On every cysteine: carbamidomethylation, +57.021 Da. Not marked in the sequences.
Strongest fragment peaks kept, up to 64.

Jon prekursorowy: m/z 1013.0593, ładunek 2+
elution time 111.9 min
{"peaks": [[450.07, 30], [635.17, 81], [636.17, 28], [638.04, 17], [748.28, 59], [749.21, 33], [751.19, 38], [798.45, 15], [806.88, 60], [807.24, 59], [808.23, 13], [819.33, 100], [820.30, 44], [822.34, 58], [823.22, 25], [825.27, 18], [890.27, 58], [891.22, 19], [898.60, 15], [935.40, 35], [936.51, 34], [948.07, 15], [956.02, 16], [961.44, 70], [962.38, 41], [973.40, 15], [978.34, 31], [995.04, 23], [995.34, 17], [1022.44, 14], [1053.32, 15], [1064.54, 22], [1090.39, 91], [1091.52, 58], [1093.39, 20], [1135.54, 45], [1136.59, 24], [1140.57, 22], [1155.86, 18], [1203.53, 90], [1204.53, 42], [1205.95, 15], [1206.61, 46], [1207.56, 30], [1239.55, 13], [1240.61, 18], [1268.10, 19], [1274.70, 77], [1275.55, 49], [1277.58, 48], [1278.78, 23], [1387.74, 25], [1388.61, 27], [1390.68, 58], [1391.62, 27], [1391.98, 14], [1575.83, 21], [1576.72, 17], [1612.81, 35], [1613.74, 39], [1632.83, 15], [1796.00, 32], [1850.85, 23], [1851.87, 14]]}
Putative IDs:
1. ALLDPQLALEAAALNAGAFR (0.99)
Modified residues: none
Calculated mass: 2024.1055 Da
Protein: Double-strand break repair protein AddB (addB, A0A444I433)
Order not shown by the fragments: A1-D4, P5-Q6, N15-A16, A18-F19
Interpreted peaks: 819.33: y8, 1090.39: y11, 1203.53: y12, 635.17: y6, 1274.70: y13, 961.44: y10, 806.88: y16(2+), 748.28: y7, 1390.68: b14, 822.34: b8, 1091.52: y11 isotope, 890.27: y9, 1275.55: y13 isotope, 1277.58: b13, 1206.61: b12, 1135.54: b11, 820.30: y8 isotope, 1204.53: y12 isotope, 962.38: y10 isotope, 1613.74: y16 isotope, 751.19: b7, 1612.81: y16, 935.40: b9, 749.21: y7 isotope, 450.07: y4, 1207.56: b12 isotope, 636.17: y6 isotope, 1391.62: b14 isotope, 1388.61: y14 isotope, 823.22: b8 isotope, 1387.74: y14, 1136.59: b11 isotope, 1278.78: b13 isotope, 1850.85: b19, 1064.54: b10, 1575.83: b16, 891.22: y9 isotope, 1576.72: b16 isotope, 638.04: y13(2+) or b6, 1632.83: b17, 1851.87: b19 isotope

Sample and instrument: Taxon: Rhizobium cf. leguminosarum. Sample conditions: material: whole cell lysate; treatment: sulfoquinovose. Cleaved with trypsin. Spectra were acquired by CID fragmentation; the instrument was LTQ Orbitrap Elite. Expect fragment mass errors of up to 0.5 m/z.